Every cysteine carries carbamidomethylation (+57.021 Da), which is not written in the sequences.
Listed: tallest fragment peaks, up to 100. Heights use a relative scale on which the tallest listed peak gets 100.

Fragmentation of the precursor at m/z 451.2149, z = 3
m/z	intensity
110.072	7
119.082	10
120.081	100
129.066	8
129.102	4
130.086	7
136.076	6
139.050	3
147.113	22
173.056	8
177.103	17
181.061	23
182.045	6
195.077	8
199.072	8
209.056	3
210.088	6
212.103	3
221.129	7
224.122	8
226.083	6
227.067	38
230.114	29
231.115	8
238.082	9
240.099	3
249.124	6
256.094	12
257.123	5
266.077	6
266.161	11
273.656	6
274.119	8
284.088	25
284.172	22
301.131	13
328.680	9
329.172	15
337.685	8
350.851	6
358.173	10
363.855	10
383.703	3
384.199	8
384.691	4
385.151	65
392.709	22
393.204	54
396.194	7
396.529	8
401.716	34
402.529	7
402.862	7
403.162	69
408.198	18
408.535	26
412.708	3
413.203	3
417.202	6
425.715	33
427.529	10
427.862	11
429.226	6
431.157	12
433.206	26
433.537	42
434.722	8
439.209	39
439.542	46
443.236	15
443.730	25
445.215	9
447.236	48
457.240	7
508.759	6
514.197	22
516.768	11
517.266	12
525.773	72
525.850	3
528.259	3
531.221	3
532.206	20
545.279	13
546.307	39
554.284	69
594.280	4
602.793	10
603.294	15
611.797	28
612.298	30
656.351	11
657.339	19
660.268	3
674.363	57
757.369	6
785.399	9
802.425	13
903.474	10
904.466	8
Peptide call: EN[Deamidated]GFTQQVYHK
Conf.: confident, 99%
PTMs: deamidation on N2 | Chemical formula: C60H86N16O20 | Calculated mass: 1350.6204 Da | Error: +1.8 ppm | Share of listed intensity explained: 61% | Cleavages seen: 10 of 10 | From protein: La-related protein 1B (LARP1B, Q659C4) | Taxon: Homo sapiens | Measured neutral mass: 1350.623 Da
Ions assigned: {"immonium H": 110.072, "immonium F": 120.081, "y1-H2O": 129.102, "y1-NH3": 130.086, "immonium Y": 136.076, "y1": 147.113, "internal-N[Deamidated]G": 173.056, "internal-TQ-H2O": 212.103, "internal-FT-CO": 221.129, "y3^2": 224.122, "b2-H2O": 227.067, "internal-TQ": 230.114, "internal-FT-H2O": 231.115, "internal-FT": 249.124, "internal-QQ": 257.123, "y2-H2O": 266.161, "y4^2": 273.656, "b3-H2O": 284.088, "y2": 284.172, "internal-YH": 301.131, "y5-NH3^2": 329.172, "y5^2": 337.685, "y8^3": 350.851, "internal-TQQ": 358.173, "y6-NH3^2": 393.204, "y6^2": 401.716, "y10^3": 408.198, "y10^3 13C": 408.535, "y3-H2O": 429.226, "b4-H2O": 431.157, "y7-H2O^2": 443.236, "y7-NH3^2": 443.730, "p-H2O^3": 445.215, "y3": 447.236, "internal-TQQV": 457.240, "y8-H2O^2": 516.768, "y8-H2O^2 13C": 517.266, "y8^2": 525.773, "internal-QVYH": 528.259, "b5-H2O": 532.206, "y9-H2O^2": 545.279, "y4": 546.307, "y9^2": 554.284, "y10-H2O^2": 602.793, "y10^2": 611.797, "y10^2 13C": 612.298, "y5-NH3": 657.339, "b6-H2O": 660.268, "y5": 674.363, "y6-NH3": 785.399, "y6": 802.425, "y7": 903.474}

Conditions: Sample origin: Homo sapiens. Proteolysis: trypsin. Fragmentation method: HCD.